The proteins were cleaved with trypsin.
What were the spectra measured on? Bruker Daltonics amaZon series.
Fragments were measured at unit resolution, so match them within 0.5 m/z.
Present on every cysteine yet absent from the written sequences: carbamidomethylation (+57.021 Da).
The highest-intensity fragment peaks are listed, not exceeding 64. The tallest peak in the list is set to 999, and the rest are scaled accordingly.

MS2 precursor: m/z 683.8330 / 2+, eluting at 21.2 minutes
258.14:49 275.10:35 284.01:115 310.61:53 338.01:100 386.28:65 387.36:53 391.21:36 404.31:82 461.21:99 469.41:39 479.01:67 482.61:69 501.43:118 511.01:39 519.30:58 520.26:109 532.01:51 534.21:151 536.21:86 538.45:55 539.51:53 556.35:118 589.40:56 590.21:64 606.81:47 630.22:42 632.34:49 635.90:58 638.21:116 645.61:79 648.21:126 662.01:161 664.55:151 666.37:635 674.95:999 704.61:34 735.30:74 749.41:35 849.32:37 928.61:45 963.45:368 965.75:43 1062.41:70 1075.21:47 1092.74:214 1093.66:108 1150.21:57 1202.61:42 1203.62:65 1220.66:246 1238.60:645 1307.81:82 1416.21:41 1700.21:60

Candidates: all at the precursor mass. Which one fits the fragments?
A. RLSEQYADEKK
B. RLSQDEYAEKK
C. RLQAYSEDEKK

C
Matching the b and y ions to the spectrum gives 8 for A, 7 for B and 11 for C.

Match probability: 99%
Peak assignments:
- y2-NH3, 258.14
- y2, 275.10
- y3-H2O, 386.28
- y3, 404.31
- b4, 469.41
- y4-H2O, 501.43
- y4, 519.30
- y5-H2O, 630.22
- b5, 632.34
- y5, 648.21
- parent-H2O^2+, 674.95
- y6, 735.30
- b8, 963.45
- b9, 1092.74
- b9 M+1, 1093.66
- b10-H2O, 1202.61
- b10-NH3, 1203.62
- b10, 1220.66